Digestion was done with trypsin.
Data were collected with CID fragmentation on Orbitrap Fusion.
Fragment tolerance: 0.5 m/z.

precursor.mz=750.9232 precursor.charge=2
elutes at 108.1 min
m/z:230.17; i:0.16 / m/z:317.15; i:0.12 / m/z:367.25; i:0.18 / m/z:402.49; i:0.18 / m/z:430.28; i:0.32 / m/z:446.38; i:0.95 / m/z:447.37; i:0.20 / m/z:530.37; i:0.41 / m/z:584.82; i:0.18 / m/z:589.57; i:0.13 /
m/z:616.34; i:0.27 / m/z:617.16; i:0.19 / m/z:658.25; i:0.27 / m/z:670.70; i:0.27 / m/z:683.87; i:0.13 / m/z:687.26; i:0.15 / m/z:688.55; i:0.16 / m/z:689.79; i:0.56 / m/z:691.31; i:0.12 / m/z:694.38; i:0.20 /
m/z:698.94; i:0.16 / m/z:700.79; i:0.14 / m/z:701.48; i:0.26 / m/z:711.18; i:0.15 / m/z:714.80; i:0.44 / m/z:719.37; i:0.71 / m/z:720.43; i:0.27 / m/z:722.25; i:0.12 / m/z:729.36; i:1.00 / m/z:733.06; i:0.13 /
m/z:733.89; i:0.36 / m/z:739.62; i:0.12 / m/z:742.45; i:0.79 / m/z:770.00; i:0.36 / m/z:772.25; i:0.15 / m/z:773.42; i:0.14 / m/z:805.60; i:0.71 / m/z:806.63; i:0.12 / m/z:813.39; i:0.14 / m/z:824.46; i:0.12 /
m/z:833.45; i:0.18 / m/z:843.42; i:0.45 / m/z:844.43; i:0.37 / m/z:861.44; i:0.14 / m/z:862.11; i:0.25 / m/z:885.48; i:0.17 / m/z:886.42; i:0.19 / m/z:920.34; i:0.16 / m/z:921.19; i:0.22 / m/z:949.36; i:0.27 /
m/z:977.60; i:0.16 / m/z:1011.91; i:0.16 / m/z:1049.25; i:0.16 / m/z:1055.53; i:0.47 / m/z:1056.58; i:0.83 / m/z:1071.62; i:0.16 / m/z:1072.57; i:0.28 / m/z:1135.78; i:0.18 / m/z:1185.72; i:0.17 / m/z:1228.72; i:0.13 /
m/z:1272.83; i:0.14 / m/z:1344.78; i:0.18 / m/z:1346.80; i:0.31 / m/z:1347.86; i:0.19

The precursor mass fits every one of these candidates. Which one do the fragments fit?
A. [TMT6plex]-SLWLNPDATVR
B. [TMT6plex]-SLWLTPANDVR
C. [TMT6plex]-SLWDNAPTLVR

Best fit: A
Counting the matched b and y ions gives 11 for A, 7 for B and 6 for C.

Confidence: confident
Matched peaks:
317.15 b(1)
430.28 b(2)
446.38 y(4)
447.37 y(4) isotope
616.34 b(3)
658.25 y(6)
701.48 a(4)
729.36 b(4)
772.25 y(7)
843.42 b(5)
885.48 y(8)
1055.53 b(7)
1071.62 y(9)